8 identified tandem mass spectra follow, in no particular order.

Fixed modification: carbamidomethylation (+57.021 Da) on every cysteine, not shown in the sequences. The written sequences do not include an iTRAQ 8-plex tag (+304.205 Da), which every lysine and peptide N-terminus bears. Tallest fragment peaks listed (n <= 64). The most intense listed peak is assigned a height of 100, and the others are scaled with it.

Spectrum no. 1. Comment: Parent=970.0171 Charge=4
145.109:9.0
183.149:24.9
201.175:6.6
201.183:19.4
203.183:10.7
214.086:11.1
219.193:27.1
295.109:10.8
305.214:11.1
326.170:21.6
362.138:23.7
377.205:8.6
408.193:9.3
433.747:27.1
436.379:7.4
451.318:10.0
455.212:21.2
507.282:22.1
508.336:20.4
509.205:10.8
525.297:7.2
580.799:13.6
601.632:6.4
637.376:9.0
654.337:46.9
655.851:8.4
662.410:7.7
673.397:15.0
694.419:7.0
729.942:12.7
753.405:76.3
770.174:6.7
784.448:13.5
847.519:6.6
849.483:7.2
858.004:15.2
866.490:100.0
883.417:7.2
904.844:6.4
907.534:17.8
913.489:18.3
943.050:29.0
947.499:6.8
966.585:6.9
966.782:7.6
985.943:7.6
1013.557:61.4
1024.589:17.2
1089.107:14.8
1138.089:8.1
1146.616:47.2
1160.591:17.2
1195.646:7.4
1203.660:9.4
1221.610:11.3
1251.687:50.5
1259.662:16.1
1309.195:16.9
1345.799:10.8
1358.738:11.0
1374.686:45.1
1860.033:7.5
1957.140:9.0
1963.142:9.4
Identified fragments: 451.32: y1+, 508.34: y2+, 637.38: y3+, 784.45: y4+, 913.49: y5+, 1345.80: y6+, 673.40: y6++, 729.94: y7++, 858.00: y9++, 907.53: y10++, 943.05: y11++, 1024.59: y12++, 1089.11: y13++, 1146.62: y14++, 1251.69: y16++, 1309.20: y17++, 1358.74: y18++, 525.30: b2+, 654.34: b3+, 753.41: b4+, 866.49: b5+, 1013.56: b6+, 1160.59: b7+, 1259.66: b8+, 1374.69: b9+, 849.48: y9-NH3++, 507.28: b2-H2O+, 1195.65: b8-CH4SO+, 295.11: internal FM[+15.9949], 326.17: internal DPI, 362.14: internal M[+15.9949]VD, 408.19: internal LFM[+15.9949], 455.21: internal PIDE, 509.21: internal FM[+15.9949]VD, 305.21: tag ion
Matches:
#1 GYEVLFM[+15.9949]VDPIDEYAVQQLKEFEGK picked at isotope +1 (very high)

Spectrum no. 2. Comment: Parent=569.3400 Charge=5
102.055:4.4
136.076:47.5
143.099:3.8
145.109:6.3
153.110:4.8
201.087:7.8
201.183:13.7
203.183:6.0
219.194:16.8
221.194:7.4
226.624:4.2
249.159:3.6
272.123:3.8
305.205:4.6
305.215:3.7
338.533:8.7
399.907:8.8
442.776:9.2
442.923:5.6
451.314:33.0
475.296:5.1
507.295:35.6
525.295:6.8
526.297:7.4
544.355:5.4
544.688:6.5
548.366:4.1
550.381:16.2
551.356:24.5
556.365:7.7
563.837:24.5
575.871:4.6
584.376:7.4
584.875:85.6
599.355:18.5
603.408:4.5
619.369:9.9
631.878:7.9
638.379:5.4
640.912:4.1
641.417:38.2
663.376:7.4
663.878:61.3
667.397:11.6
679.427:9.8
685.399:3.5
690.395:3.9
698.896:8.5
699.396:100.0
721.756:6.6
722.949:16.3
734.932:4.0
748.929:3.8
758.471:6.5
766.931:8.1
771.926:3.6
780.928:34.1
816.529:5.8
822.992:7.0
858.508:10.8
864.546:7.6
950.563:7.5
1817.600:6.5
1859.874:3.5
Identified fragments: 451.31: y1+, 550.38: y2+, 679.43: y3+, 556.37: y4++, 584.88: y5++, 641.42: y6++, 722.95: y7++, 758.47: y8++, 822.99: y9++, 858.51: y10++, 442.78: b2++, 507.30: b3++, 563.84: b4++, 599.36: b5++, 663.88: b6++, 699.40: b7++, 780.93: b8++, 721.76: b11+++, 575.87: y5-H2O++, 690.40: b7-H2O++, 771.93: b8-H2O++, 201.09: internal AE, 272.12: internal AEA, 603.41: internal LGK, 619.37: internal GKE, 102.06: immonium E, 136.08: immonium Y, 305.22: tag ion
Matches:
#1 M[+15.9949]KEIAEAYLGKEVK picked at isotope +1 (very high)

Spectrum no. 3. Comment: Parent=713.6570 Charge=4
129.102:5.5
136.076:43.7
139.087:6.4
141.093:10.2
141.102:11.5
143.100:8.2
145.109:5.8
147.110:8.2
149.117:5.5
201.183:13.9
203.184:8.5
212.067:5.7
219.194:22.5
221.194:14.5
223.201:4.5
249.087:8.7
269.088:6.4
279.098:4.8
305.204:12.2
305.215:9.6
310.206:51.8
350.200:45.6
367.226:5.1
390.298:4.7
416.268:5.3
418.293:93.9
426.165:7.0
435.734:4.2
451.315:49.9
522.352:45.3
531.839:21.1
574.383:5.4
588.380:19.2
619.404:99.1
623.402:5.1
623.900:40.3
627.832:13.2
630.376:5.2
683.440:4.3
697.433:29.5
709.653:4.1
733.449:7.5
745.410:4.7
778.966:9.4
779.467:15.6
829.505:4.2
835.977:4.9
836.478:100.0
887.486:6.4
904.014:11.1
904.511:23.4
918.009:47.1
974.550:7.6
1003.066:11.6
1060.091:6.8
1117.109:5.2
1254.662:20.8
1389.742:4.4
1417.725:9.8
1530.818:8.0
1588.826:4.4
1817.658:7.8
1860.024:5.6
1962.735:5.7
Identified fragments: 451.32: y1+, 522.35: y2+, 619.40: y3+, 310.21: y3++, 733.45: y4+, 367.23: y4++, 904.51: y6+, 418.29: b1+, 630.38: b3+, 531.84: b4++, 588.38: b5++, 623.90: b6++, 697.43: b7++, 778.97: b8++, 836.48: b9++, 918.01: b10++, 974.55: b11++, 1003.07: b12++, 1060.09: b13++, 1117.11: b14++, 887.49: y6-NH3+, 390.30: a1+, 279.10: internal YD, 426.17: internal FYD, 829.51: internal PDKLA, 136.08: immonium Y, 305.22: tag ion, 779.47: b8++ isotope
Matches:
#1 IPDKLAFYDYIGNNPAK (very high)

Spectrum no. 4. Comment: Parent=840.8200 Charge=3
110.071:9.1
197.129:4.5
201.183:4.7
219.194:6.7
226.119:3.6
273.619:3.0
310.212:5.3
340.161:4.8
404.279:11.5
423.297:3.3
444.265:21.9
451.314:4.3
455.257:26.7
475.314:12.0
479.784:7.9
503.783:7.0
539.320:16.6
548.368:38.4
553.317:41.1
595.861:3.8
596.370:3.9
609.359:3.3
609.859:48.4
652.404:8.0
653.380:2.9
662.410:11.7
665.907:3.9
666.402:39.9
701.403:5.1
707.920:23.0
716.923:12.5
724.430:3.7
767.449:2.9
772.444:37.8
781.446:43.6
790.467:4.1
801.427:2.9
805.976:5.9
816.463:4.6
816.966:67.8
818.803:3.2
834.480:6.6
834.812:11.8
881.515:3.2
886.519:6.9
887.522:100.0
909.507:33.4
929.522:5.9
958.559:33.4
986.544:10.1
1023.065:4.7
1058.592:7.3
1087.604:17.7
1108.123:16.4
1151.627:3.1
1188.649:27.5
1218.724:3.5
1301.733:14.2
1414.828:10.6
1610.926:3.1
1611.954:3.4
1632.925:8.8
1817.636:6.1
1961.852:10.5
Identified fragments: 451.31: y1+, 548.37: y2+, 662.41: y3+, 790.47: y4+, 887.52: y5+, 444.27: y5++, 958.56: y6+, 479.78: y6++, 1087.60: y7+, 1188.65: y8+, 1301.73: y9+, 1414.83: y10+, 707.92: y10++, 1610.93: y12+, 805.98: y12++, 1023.07: y16++, 1058.59: y17++, 404.28: b1+, 475.31: b2+, 701.40: b4+, 772.44: b5+, 909.51: b6+, 455.26: b6++, 503.78: b7++, 553.32: b8++, 1218.72: b9+, 609.86: b9++, 666.40: b10++, 716.92: b11++, 781.45: b12++, 1632.93: b13+, 816.97: b13++, 929.52: b15++, 986.54: b16++, 881.52: a6+, 834.48: precursor-H2O+++, 834.81: precursor-NH3+++, 197.13: internal PV, 226.12: internal PQ, 310.21: internal PVL, 340.16: internal PQN, 423.30: internal PVLL, 653.38: internal PVLLTE, 110.07: immonium H, 1611.95: y12+ isotope
Matches:
#1 VAPEAHPVLLTEAPQNPK picked at isotope +1 (very high)

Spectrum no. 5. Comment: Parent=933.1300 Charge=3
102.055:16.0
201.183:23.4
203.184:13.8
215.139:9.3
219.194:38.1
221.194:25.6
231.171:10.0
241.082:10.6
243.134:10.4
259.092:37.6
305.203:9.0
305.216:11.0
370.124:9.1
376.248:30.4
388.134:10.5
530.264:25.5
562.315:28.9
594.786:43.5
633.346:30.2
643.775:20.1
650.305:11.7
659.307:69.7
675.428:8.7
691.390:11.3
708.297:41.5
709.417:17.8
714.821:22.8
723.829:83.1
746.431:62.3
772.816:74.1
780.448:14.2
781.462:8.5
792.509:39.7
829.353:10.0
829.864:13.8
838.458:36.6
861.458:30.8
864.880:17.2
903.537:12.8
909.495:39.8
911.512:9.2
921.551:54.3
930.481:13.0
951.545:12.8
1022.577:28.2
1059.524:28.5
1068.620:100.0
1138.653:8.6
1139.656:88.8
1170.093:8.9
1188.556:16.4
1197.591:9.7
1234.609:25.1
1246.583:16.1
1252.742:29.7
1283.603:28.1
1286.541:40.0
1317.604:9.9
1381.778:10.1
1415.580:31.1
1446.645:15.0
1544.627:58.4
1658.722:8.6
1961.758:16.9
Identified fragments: 231.17: y2+, 792.51: y4+, 921.55: y5+, 1068.62: y6+, 1139.66: y7+, 1252.74: y8+, 1381.78: y9+, 691.39: y9++, 376.25: b1+, 562.32: b3+, 633.35: b4+, 746.43: b5+, 861.46: b6+, 1286.54: b9+, 1415.58: b10+, 1544.63: b11+, 1283.60: b17++, 903.54: y5-H2O+, 930.48: b7-H3PO4+, 1059.52: b8-H3PO4+, 1188.56: b9-H3PO4+, 1317.60: b10-H3PO4+, 1446.65: b11-H3PO4+, 1170.09: b16-H3PO4++, 1234.61: b17-H3PO4++, 215.14: internal EL-CO, 241.08: internal EE-H2O, 243.13: internal EL, 259.09: internal EE, 370.12: internal EEE-H2O, 388.13: internal EEE, 675.43: internal KEL, 709.42: internal FEK, 780.45: internal AFEK, 838.46: internal FEKE, 102.06: immonium E, 305.22: tag ion, 781.46: internal AFEK isotope
Matches:
#1 AGEALDS[+79.9663]EEEELAFEKELV picked at isotope +1 (very high)

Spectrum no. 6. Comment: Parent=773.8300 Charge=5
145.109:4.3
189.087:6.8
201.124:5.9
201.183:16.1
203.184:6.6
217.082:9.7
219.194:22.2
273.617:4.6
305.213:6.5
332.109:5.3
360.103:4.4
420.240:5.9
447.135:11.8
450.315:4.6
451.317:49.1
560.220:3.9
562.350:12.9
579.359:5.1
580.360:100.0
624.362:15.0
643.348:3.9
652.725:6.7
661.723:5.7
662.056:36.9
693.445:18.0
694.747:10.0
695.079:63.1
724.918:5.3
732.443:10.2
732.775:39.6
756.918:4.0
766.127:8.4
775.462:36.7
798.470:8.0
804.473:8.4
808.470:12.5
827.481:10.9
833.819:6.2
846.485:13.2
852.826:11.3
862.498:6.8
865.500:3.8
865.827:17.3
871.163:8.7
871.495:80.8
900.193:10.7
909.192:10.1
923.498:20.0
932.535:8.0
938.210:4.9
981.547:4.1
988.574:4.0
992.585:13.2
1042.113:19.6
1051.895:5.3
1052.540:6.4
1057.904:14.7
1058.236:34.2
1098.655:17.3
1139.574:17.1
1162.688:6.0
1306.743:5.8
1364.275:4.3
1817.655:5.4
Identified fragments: 451.32: y1+, 580.36: y2+, 693.45: y3+, 808.47: y4+, 923.50: y5+, 1052.54: y6+, 1139.57: y7+, 420.24: b1+, 624.36: b9+++, 992.59: b10++, 662.06: b10+++, 1042.11: b11++, 695.08: b11+++, 1098.66: b12++, 732.78: b12+++, 1162.69: b13++, 775.46: b13+++, 804.47: b14+++, 1306.74: b17++, 871.50: b17+++, 909.19: b18+++, 938.21: b19+++, 1057.90: b22+++, 562.35: y2-H2O+, 189.09: internal SE-CO, 201.12: internal LS, 217.08: internal SE, 332.11: internal SED, 360.10: internal EDD, 447.14: internal SEDD, 305.21: tag ion, 1058.24: b22+++ isotope
Matches:
#1 DKGTGKEQNIVIQSSGGLSEDDIEK picked at isotope +1 (very high)

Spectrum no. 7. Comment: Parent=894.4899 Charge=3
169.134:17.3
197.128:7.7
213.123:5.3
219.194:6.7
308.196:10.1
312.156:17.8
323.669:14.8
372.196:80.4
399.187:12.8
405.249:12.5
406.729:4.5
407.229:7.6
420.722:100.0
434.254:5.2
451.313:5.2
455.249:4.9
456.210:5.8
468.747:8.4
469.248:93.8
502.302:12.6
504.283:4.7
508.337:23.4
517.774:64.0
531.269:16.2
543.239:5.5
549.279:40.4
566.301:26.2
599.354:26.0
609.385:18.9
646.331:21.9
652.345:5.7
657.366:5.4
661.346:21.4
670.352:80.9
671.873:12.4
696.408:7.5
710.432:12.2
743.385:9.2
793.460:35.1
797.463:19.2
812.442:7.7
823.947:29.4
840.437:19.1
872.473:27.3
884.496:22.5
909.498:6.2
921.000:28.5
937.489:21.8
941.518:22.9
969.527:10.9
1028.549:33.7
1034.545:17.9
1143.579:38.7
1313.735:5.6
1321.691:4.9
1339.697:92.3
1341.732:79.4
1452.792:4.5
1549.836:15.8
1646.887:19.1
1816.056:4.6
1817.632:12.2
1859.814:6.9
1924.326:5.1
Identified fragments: 451.31: y1+, 508.34: y2+, 609.39: y3+, 710.43: y4+, 797.46: y5+, 884.50: y6+, 941.52: y7+, 1028.55: y8+, 1143.58: y9+, 1339.70: y11+, 670.35: y11++, 1452.79: y12+, 1549.84: y13+, 1646.89: y14+, 823.95: y14++, 872.47: y15++, 921.00: y16++, 969.53: y17++, 434.25: b1+, 549.28: b2+, 646.33: b3+, 743.39: b4+, 840.44: b5+, 937.49: b6+, 1034.55: b7+, 1341.73: b10+, 1321.69: y11-H2O+, 661.35: y11-H2O++, 531.27: b2-H2O+, 812.44: a5+, 909.50: a6+, 1313.74: a10+, 169.13: internal PV-CO, 197.13: internal PV, 308.20: internal PPL, 312.16: internal PVD, 399.19: internal PVDS, 405.25: internal PPPL, 456.21: internal PVDSG, 502.30: internal PPPPL, 543.24: internal PVDSGS, 599.35: internal PPPPPL
Matches:
#1 EDPPPPPPPLPVDSGSSTTGK picked at isotope +1 (high)

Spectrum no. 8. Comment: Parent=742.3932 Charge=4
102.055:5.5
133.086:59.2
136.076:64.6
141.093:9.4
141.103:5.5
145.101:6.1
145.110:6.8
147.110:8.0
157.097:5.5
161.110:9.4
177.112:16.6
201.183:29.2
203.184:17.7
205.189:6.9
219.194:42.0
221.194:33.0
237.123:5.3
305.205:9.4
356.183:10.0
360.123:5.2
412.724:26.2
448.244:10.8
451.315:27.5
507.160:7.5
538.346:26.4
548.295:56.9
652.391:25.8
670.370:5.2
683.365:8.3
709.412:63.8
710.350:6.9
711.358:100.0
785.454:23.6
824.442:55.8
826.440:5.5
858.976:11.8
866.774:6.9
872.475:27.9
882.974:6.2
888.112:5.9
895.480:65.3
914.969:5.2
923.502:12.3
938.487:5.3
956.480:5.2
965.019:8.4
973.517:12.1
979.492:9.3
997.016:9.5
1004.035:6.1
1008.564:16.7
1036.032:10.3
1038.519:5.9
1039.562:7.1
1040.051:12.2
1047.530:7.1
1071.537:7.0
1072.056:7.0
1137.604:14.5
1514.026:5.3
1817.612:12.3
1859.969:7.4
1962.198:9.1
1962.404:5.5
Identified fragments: 451.32: y1+, 538.35: y2+, 652.39: y3+, 709.41: y4+, 872.48: y5+, 973.52: y6+, 914.97: y10++, 979.49: y11++, 1036.03: y12++, 548.30: b3+, 711.36: b4+, 824.44: b5+, 895.48: b6+, 1008.56: b7+, 1137.60: b8+, 785.45: b9++, 858.98: b10++, 923.50: b11++, 997.02: b12++, 1047.53: b13++, 882.97: y10-CH4SO++, 1004.04: y12-CH4SO++, 1038.52: b13-H2O++, 683.37: a4+, 102.06: immonium E, 136.08: immonium Y
Matches:
#1 GGEYIALEKM[+15.9949]EM[+15.9949]TYGNSK picked at isotope +1 (very high)

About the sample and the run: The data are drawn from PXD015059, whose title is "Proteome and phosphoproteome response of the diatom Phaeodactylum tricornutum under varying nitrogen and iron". Organism of origin: Phaeodactylum tricornutum. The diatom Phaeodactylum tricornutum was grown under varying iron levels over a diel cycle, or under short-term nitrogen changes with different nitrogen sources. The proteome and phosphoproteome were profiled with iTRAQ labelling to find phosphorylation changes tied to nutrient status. What were the spectra measured on? LTQ Orbitrap Velos.